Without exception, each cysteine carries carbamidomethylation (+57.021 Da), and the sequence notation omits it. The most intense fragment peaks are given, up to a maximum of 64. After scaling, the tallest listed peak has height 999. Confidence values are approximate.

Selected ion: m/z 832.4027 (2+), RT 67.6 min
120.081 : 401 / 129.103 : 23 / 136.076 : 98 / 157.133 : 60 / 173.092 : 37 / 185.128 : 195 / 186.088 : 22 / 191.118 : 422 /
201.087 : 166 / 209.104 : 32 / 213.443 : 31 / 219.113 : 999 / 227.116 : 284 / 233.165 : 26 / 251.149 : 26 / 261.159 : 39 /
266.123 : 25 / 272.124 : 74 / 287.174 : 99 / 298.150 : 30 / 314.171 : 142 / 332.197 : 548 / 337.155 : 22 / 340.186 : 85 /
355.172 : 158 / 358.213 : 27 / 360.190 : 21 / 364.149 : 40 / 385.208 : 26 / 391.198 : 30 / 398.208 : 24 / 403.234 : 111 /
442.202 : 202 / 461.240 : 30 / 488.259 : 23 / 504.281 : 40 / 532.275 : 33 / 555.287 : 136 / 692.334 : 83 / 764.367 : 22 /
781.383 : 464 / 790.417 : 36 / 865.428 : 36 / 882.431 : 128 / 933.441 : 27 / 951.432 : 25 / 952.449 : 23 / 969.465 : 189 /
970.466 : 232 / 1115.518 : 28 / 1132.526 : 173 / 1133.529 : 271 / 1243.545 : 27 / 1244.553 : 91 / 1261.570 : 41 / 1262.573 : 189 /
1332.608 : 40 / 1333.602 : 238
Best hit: AFLAEYSTPELSGAHA (99%)
Mods: none
Molecular formula: C75H110N18O25
Monoisotopic mass: 1662.7890 Da
Share of listed intensity explained: 79%
Observed mass: 1662.791 Da
Stretches of unproven order: A1-F2, P9-E10, H15-A16
Peak identities: y2 (227.116), y3 (298.150), y4 (355.172), y5 (442.202), y6 (555.287), y8 (781.383), y8++ (391.198), y9 (882.431), y10 (969.465), y11 (1132.526), y12 (1261.570), y13 (1332.608), b2 (219.113), b3 (332.197), b4 (403.234), b5 (532.275), y2-H2O (209.104), b7-H2O (764.367), a2 (191.118), a5 (504.281), LA-CO internal (157.133), AE-CO internal (173.092), LA internal (185.128), AE internal (201.087), FL-CO internal (233.165), FL internal (261.159), GAH internal (266.123), LAE internal (314.171), PEL internal (340.186), AEY internal (364.149), FLAE internal (461.240), immonium F (120.081), immonium Y (136.076), y10 13C (970.466)

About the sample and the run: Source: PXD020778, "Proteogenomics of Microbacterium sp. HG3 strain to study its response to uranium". Sample origin: Microbacterium sp. Sample conditions: strain: HG3. Protease used: trypsin. The spectra were recorded on Q Exactive HF.